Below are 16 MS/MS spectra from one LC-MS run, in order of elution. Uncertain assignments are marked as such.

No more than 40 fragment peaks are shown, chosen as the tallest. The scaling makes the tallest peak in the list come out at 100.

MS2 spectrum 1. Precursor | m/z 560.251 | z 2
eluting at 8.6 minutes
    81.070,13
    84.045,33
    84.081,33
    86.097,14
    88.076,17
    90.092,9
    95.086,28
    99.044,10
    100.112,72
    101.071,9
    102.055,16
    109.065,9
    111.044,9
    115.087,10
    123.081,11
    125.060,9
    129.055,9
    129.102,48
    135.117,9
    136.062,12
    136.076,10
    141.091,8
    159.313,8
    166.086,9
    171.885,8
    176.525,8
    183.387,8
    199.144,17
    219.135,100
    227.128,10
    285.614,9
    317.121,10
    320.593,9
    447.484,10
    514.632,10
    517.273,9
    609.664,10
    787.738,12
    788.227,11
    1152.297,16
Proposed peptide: no confident match

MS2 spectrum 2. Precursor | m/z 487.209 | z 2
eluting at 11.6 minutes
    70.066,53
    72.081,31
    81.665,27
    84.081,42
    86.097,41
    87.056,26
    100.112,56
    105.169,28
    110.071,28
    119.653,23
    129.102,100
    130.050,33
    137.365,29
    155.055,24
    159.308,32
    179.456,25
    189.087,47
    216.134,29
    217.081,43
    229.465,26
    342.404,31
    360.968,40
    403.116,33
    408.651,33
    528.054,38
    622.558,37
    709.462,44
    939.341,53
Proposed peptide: no confident match

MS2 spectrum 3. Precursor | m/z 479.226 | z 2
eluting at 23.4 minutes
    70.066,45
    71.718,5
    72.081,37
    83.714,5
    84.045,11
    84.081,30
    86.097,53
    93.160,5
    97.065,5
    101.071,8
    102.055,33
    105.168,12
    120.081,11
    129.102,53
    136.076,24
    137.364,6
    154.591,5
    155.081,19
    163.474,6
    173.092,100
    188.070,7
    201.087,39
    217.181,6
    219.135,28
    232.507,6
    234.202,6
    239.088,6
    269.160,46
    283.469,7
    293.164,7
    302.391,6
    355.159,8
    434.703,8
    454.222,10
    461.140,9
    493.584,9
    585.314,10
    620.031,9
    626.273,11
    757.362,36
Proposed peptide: AEGDGKMHI [very low, 30%]; else none of these [moderate, 70%]
Assigned peaks: 269.160 y2; 585.314 y5; 293.164 y5++; 757.362 y7; 201.087 b2; 434.703 y8-H2O++; 173.092 a2; 454.222 int GKMH; 84.045 imm(E-H2O); 84.081 imm(K-NH3); 86.097 imm(L/I); 102.055 imm(E)

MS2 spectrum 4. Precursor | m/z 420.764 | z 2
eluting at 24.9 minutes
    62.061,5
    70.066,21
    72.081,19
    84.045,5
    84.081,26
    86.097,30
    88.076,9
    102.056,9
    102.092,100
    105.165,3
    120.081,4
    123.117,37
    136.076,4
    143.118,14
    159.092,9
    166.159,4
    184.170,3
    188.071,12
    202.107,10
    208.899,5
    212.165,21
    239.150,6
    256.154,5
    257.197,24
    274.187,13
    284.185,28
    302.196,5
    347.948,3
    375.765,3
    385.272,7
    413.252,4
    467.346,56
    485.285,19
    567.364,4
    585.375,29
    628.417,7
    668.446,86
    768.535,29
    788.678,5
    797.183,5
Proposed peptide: unknown

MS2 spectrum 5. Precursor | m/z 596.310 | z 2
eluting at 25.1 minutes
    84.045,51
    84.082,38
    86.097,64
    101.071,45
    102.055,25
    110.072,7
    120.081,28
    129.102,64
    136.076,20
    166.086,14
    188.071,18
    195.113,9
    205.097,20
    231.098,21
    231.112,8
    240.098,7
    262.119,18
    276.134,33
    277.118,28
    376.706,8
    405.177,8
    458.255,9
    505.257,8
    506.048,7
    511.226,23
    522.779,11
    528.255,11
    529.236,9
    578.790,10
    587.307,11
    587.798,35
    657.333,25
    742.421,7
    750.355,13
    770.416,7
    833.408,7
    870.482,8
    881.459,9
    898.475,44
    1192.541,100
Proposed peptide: EENRKLQQF [high, 95%]
Assigned peaks: 166.086 y1; 529.236 b4; 657.333 b5; 770.416 b6; 898.475 b7; 276.134 y2-H2O; 277.118 y2-NH3; 405.177 y3-NH3; 522.779 y8-H2O++; 511.226 b4-H2O; 376.706 b6-H2O++; 505.257 b8-NH3++; 102.055 a1; 231.098 a2; 742.421 a6; 870.482 a7; 587.307 prec-H2O++; 587.798 prec-NH3++; 84.045 imm(E-H2O); 84.082 imm(K-NH3); 86.097 imm(L/I); 101.071 imm(Q); 120.081 imm(F)

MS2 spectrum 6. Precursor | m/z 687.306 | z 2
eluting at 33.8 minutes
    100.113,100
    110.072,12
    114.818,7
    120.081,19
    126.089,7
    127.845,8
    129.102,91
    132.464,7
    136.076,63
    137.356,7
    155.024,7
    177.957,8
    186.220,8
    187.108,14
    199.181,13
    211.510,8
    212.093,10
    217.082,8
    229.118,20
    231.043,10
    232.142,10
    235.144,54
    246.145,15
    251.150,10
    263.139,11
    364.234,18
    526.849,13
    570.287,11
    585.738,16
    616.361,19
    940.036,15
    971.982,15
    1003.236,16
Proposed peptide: none found

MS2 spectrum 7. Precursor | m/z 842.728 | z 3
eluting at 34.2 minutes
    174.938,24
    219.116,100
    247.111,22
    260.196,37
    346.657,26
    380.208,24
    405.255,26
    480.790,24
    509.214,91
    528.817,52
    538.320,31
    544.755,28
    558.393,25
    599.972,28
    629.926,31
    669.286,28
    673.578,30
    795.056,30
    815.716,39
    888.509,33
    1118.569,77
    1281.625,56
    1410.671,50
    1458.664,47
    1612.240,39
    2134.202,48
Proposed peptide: M(+15.99)VNNGHSFNVEYDDSQDKAVLK [high, 90%]
Assigned peaks: 260.196 y2; 558.393 y5; 888.509 y8; 1118.569 y10; 1281.625 y11; 1410.671 y12; 247.111 b2; 669.286 b6; 509.214 b9++; 219.116 a2

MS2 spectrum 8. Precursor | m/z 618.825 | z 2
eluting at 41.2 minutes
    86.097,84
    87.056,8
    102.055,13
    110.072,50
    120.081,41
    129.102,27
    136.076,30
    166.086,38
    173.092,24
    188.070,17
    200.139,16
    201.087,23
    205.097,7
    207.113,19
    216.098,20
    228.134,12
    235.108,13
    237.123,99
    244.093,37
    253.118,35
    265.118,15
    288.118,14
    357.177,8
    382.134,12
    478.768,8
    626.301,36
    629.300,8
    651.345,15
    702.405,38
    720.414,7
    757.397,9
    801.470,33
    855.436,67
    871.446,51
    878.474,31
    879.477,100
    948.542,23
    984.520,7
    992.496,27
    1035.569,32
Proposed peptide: TYNKHINISF [moderate, 80%]; else none of these [very low, 20%]
Assigned peaks: 166.086 y1; 253.118 y2; 265.118 b2; 757.397 b6; 871.446 b7; 984.520 b8; 235.108 y2-H2O; 626.301 b5-H2O; 237.123 a2; 200.139 int IN-CO; 228.134 int IN; 86.097 imm(L/I); 87.056 imm(N); 110.072 imm(H); 120.081 imm(F); 136.076 imm(Y)

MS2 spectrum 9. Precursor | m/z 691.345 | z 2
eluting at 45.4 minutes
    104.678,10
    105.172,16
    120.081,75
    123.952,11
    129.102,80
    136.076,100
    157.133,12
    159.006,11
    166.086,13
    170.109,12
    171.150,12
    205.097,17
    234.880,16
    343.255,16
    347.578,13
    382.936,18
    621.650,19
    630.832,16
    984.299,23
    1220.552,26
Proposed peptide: unidentified

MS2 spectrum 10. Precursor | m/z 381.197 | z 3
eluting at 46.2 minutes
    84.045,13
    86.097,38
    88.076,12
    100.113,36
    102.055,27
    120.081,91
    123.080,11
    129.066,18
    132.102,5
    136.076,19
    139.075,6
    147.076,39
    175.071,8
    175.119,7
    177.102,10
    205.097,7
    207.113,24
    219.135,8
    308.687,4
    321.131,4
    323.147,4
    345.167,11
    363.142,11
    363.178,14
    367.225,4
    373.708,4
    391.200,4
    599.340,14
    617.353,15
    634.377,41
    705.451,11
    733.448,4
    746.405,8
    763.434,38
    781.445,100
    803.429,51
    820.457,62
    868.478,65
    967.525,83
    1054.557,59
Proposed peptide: no peptide assigned

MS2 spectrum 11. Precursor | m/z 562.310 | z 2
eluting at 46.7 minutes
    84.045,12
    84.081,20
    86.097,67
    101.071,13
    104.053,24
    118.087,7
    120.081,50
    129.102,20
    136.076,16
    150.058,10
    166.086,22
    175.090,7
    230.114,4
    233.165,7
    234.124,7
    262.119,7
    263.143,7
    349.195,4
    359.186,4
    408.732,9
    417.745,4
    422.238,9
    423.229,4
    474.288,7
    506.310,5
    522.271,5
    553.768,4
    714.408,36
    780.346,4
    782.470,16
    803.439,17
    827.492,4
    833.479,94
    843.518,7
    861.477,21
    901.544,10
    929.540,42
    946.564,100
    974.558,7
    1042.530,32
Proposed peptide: none found

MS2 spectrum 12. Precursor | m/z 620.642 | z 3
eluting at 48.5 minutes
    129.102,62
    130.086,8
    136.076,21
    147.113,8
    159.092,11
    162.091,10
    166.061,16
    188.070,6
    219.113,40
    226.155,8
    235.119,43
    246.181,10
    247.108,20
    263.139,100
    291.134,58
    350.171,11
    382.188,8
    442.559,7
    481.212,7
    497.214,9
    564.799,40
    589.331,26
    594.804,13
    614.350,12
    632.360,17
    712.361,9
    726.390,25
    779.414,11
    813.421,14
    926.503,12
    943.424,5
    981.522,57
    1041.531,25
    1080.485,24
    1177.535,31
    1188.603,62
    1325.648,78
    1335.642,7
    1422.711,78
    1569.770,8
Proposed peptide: unassigned

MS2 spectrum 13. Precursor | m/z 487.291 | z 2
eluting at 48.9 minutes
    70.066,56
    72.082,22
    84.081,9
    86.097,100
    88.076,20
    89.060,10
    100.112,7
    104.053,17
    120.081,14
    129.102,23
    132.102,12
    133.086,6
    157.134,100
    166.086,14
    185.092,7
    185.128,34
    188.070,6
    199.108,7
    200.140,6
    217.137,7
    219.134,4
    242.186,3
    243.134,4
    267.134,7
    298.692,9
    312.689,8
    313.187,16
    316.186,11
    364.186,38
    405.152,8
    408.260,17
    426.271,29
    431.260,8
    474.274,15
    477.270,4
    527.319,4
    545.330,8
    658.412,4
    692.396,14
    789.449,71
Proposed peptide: ALMLKTPSL [high, 95%]
Assigned peaks: 132.102 y1; 219.134 y2; 316.186 y3; 545.330 y5; 658.412 y6; 789.449 y7; 185.128 b2; 527.319 y5-H2O; 157.134 a2; 185.092 int PS; 199.108 int TP; 242.186 int LK; 474.274 int MLKT; 70.066 imm(P); 84.081 imm(K-NH3); 86.097 imm(L/I); 104.053 imm(M)

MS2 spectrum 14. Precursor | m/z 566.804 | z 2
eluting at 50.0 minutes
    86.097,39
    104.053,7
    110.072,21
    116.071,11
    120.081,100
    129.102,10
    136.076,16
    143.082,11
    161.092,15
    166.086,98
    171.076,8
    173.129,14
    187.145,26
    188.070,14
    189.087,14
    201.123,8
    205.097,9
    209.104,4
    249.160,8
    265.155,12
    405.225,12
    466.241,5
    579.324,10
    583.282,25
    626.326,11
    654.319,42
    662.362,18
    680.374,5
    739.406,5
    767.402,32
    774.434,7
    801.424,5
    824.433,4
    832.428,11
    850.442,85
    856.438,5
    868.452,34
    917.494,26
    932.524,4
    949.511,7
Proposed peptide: STSGIHAITVF [high, 95%]
Assigned peaks: 166.086 y1; 265.155 y2; 189.087 b2; 583.282 b6; 654.319 b7; 767.402 b8; 868.452 b9; 171.076 b2-H2O; 850.442 b9-H2O; 949.511 b10-H2O; 161.092 a2; 626.326 a7; 739.406 a8; 173.129 int TV-CO; 201.123 int TV; 209.104 int HA; 86.097 imm(L/I); 110.072 imm(H); 120.081 imm(F)

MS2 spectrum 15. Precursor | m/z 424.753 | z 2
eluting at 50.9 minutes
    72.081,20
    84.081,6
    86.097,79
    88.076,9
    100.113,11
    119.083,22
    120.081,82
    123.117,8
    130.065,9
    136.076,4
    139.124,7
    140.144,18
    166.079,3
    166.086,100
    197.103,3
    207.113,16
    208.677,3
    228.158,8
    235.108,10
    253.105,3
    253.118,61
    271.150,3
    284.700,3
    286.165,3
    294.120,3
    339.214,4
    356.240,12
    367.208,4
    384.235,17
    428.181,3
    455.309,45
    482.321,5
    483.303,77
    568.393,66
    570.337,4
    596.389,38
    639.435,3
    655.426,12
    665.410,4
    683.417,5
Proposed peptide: GRGIVISF [high, 85%]; else RNIVLSF [very low, 5%]
Assigned peaks for the first candidate: 166.086 y1; 253.118 y2; 271.150 b3; 384.235 b4; 483.303 b5; 596.389 b6; 683.417 b7; 235.108 y2-H2O; 197.103 b2-NH3; 367.208 b4-NH3; 665.410 b7-H2O; 356.240 a4; 455.309 a5; 568.393 a6; 655.426 a7; 72.081 imm(V); 86.097 imm(L/I); 120.081 imm(F)

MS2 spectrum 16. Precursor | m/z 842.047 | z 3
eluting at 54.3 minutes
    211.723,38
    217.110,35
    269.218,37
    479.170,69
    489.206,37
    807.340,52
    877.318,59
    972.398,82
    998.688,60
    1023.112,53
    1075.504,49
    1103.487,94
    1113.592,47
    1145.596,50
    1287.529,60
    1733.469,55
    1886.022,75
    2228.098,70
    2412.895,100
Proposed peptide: unidentified

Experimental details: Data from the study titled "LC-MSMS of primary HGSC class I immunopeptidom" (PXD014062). The specimen is from Homo sapiens. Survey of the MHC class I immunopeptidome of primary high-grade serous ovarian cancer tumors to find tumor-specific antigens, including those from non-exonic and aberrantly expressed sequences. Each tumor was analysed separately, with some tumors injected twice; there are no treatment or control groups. The sample: material: ovarian tumor tissue; clinical group: high-grade serous ovarian carcinoma; extract: MHC class I immunoprecipitated peptides (W6/32). These are peptides measured without any protease digest. MS instrument: Q Exactive HF.